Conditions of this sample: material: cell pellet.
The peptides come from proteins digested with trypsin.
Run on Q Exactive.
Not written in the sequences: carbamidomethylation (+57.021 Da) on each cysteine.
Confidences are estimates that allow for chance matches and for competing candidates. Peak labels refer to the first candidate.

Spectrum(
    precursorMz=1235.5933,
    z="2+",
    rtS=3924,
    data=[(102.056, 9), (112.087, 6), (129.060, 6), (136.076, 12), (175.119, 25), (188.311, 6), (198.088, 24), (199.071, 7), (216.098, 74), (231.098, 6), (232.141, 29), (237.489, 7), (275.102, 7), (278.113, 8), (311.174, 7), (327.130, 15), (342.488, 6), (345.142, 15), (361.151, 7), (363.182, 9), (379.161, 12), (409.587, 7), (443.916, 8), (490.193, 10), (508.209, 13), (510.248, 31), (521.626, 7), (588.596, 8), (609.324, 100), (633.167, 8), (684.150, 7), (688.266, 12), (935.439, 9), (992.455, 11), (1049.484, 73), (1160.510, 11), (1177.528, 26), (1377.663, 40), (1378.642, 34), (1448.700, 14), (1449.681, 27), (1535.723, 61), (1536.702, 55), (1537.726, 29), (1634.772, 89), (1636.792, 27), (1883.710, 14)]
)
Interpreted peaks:
y1 +R	175.119
y2 +G	232.141
y3 +M	363.182
y4 +F	510.248
y5 +V	609.324
y10	992.455
y11 +G	1049.484
y12 +Q	1177.528
y14 +SL	1377.663
y15 +A	1448.700
y17 +VS	1634.772
b2 +NT	216.098
b3 +E	345.142
b4 +Y	508.209
b8	935.439
b15	1535.723
y12-NH3	1160.510
b2-H2O	198.088
b2-NH3	199.071
b3-H2O	327.130
b4-H2O	490.193
internal-TE	231.098
internal-YN	278.113
internal-YNT-H2O	361.151
internal-YNT	379.161
E immonium	102.056
R-NH3 immonium	112.087
Y immonium	136.076
Candidates, best first:
  NTEYNTIVSASLQGGGGPDVFMGR (very high, 99%)
PTMs: none | Calculated monoisotopic mass: 2469.1594 Da | Precursor mass error: +5.1 ppm | Backbone bonds with an ion: 16 of 23 | Protein match: Uncharacterized protein (HMPREF9195_01512, A0AA87NTU1) | Residues: 70-93 | Order not fixed by the main ion series: N1-T2, N5-I7, S11-L12, G16-D19